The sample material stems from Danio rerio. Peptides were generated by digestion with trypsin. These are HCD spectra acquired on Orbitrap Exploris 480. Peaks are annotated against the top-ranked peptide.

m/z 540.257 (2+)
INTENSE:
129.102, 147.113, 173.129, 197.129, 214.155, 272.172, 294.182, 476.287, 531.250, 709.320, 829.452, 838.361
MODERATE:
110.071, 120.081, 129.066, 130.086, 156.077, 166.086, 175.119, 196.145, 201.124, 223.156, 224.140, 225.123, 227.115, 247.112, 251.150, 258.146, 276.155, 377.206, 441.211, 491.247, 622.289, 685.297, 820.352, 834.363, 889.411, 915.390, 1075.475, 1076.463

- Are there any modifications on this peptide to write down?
  No modification to report.

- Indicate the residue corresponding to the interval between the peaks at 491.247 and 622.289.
  It works out to 131.042, which fits methionine (M) (residue mass 131.040).

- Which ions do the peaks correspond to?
  147.113 [y1 +K], 276.155 [y2 +E], 377.206 [y3 +T], 491.247 [y4 +N], 622.289 [y5 +M], 709.320 [y6 +S], 838.361 [y7 +E], 129.102 [y1-18], 130.086 [y1-17], 258.146 [y2-18], 820.352 [y7-18], 224.140 [b2-18], 225.123 [b2-17], 685.297 [b6-18], 915.390 [b8-18], 214.155 [a2], 531.250 [precursor-18^2+]

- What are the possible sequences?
  * QIESMNTEK | 99%

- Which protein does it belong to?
  Regucalcin (rgn, Q6TLF6), residues 48 to 56.

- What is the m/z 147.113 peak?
  The m/z 147.113 peak is y1, meaning the last residue (K), charge 1+.